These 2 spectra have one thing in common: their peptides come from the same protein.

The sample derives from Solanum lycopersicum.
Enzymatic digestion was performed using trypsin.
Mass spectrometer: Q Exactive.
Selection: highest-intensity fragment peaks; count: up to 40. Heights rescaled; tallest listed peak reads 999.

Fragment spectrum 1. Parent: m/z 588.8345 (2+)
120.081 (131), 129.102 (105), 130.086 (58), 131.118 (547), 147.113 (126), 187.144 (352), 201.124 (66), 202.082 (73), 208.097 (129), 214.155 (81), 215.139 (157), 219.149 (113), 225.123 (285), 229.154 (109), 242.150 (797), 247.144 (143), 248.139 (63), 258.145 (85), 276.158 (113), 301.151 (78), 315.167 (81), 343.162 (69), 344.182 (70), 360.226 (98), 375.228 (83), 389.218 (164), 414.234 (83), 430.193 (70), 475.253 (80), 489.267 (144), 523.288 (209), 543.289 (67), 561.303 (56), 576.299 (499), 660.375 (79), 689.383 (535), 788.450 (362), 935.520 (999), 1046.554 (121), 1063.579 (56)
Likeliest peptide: IQFVISNVEK (firm)
Matched peaks:
147.11	y1
276.16	y2
375.23	y3
489.27	y4
576.30	y5
689.38	y6
788.45	y7
935.52	y8
1063.58	y9
242.15	b2
389.22	b3
129.10	y1-18
130.09	y1-17
258.15	y2-18
1046.55	y9-17
523.29	y9-18^2
225.12	b2-17
214.16	a2
201.12	int(IS)
202.08	int(SN)
219.15	int(FV-28)
247.14	int(FV)
301.15	int(SNV)
315.17	int(ISN)
343.16	int(NVE)
360.23	int(FVI)
414.23	int(VISN)
430.19	int(SNVE)
120.08	Imm-F

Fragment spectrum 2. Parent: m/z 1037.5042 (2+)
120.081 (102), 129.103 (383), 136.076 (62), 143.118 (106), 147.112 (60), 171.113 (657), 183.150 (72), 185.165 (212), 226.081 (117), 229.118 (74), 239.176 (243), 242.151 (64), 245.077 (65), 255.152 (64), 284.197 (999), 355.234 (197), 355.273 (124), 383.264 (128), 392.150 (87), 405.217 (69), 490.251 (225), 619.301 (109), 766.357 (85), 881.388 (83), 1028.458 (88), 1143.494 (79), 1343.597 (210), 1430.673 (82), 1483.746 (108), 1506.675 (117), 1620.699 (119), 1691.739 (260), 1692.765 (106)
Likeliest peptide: VALVANYSLDFDFEKVED (firm)
Matched peaks:
490.25	y4
619.30	y5
766.36	y6
881.39	y7
1028.46	y8
1143.49	y9
1343.60	y11
1506.68	y12
1620.70	y13
1691.74	y14
171.11	b2
284.20	b3
383.26	b4
245.08	y2-18
143.12	a2
355.27	a4
229.12	int(LD)
355.23	int(ALVA)
120.08	Imm-F
136.08	Imm-Y

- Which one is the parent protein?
  Uncharacterized protein (A0A3Q7FP29).

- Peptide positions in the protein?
  IQFVISNVEK (116-125), VALVANYSLDFDFEKVED (185-202).

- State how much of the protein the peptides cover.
  covered=28; length=202 residues; coverage=14%